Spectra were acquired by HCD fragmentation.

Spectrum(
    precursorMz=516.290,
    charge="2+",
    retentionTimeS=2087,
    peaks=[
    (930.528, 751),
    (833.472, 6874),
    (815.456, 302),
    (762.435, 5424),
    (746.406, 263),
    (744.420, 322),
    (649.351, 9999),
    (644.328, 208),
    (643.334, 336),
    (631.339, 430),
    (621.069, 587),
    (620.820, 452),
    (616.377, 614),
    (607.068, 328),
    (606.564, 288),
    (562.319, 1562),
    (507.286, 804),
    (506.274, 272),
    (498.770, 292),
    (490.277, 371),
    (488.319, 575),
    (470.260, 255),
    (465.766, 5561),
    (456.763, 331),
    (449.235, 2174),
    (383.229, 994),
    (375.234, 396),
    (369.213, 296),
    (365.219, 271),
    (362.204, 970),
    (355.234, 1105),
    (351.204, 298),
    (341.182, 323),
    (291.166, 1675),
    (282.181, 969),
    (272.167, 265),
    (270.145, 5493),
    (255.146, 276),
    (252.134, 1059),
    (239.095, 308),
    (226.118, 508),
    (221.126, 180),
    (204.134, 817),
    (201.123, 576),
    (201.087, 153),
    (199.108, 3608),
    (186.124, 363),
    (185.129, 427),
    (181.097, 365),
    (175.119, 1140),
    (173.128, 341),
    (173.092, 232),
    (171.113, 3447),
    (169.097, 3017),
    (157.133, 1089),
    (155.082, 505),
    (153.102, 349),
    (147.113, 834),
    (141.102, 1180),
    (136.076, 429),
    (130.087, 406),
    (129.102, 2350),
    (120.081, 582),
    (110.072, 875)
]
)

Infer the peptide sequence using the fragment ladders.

The precursor has m/z 516.290 and charge 2+, which gives a neutral mass of 1030.565 Da.

y-ion series, C-terminus onward, starting at 19.018 (water plus a proton):
y1 147.113: +128.095 = K
y2 204.134: +57.021 = G
y3 291.166: +87.032 = S
y4 362.204: +71.038 = A
y5 449.235: +87.031 = S
y6 562.319: +113.084 = L/I
y7 649.351: +87.032 = S
y8 762.435: +113.084 = L/I
y9 833.472: +71.037 = A
y10 930.528: +97.056 = P
Gap from the last y ion to MH+: 101.04 = T

Start at 1.007 (a proton) and follow the b series from the N-terminus:
b2 199.108: +198.101 = a gap (could be P + T, in either order)
b3 270.145: +71.037 = A
b4 383.229: +113.084 = L/I
b5 470.260: +87.031 = S

So the match is TPAISLSASGK, and its mass works out to 1030.566 Da. The masses do not tell L from I, so that choice is not read from the ladders.

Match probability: 0.99
Marked peaks:
- y7, 649.351
- y9, 833.472
- y10 2+, 465.766
- b3, 270.145
- y8, 762.435
- b2, 199.108
- a2, 171.113
- int. PA, 169.097
- y1-H2O, 129.102
- y5, 449.235
- y3, 291.166
- y6, 562.319
- int. PA-CO, 141.102
- a4, 355.234
- int. AI-CO, 157.133
- b3-H2O, 252.134
- b4, 383.229
- y4, 362.204
- int. PAI, 282.181
- y1, 147.113
- y2, 204.134
- parent-H2O 2+, 507.286
- y10, 930.528
- int. IS, 201.123
- y7-H2O, 631.339
- int. AI, 185.129
- y1-NH3, 130.087
- b2-H2O, 181.097
- y2-H2O, 186.124
- int. IS-CO, 173.128
- y10-H2O 2+, 456.763
- y8-H2O, 744.420
- y9-H2O, 815.456
- int. PAIS, 369.213
- b4-H2O, 365.219
- b5, 470.260